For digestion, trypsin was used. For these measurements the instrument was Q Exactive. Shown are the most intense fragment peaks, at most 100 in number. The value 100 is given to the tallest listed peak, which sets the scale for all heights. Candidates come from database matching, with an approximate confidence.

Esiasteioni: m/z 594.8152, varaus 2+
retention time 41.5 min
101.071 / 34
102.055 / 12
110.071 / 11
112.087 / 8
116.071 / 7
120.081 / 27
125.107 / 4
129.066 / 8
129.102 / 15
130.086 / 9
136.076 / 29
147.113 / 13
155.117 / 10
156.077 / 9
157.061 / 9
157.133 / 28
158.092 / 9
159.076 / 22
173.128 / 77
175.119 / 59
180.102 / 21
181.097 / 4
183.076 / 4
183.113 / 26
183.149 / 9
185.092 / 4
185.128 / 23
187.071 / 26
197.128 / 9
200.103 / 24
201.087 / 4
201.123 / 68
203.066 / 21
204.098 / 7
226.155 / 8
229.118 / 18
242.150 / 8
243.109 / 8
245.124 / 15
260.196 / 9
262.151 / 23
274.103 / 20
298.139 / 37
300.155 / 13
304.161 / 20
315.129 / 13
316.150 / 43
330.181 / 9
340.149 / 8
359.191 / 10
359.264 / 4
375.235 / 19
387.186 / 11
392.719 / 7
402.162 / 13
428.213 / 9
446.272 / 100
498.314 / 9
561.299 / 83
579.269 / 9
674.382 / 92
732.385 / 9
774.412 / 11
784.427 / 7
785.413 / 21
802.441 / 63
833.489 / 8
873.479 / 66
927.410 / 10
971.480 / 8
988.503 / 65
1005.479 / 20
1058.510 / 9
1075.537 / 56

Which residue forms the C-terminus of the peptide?
Arginine [R].

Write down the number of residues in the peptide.
Length: 11 residues.

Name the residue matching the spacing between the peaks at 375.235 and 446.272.
That is a gap of 71.037, so it matches alanine (A) (residue mass 71.037).

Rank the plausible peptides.
LSDAQLDALSR
Certainty: 0.99

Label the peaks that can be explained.
101.07: Q immonium | 112.09: R-NH3 immonium | 157.13: int(AL-CO) | 158.09: y1-NH3 | 159.08: int(DA-CO) | 173.13: a2 | 175.12: y1 | 183.11: b2-H2O | 185.13: int(AL) | 187.07: int(DA) | 200.10: int(AQ) | 201.12: b2 | 203.07: int(SD) | 229.12: int(LD) | 242.15: int(QL) | 245.12: y2-NH3 | 262.15: y2 | 274.10: int(SDA) | 298.14: b3-H2O | 300.16: int(LDA) | 315.13: int(DAQ) | 316.15: b3 | 359.19: a4 | 375.24: y3 | 387.19: b4 | 392.72: y7-H2O++ | 402.16: int(SDAQ) | 428.21: int(DAQL) | 446.27: y4 | 561.30: y5 | 674.38: y6 | 784.43: y7-H2O | 785.41: y7-NH3 | 802.44: y7 | 873.48: y8 | 971.48: y9-NH3 | 988.50: y9 | 1058.51: y10-NH3 | 1075.54: y10

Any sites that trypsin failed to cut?
Zero.

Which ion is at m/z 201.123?
m/z 201.123 is assigned as b2, that is, the first 2 residues (LS), charge 1+.

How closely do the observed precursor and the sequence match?
Calculated m/z 594.8146 implies an error of +1.0 ppm.

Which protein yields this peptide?
C-phycocyanin beta subunit (cpcB1, P06539), residues 20 to 30; number of other genes with the same peptide: 1.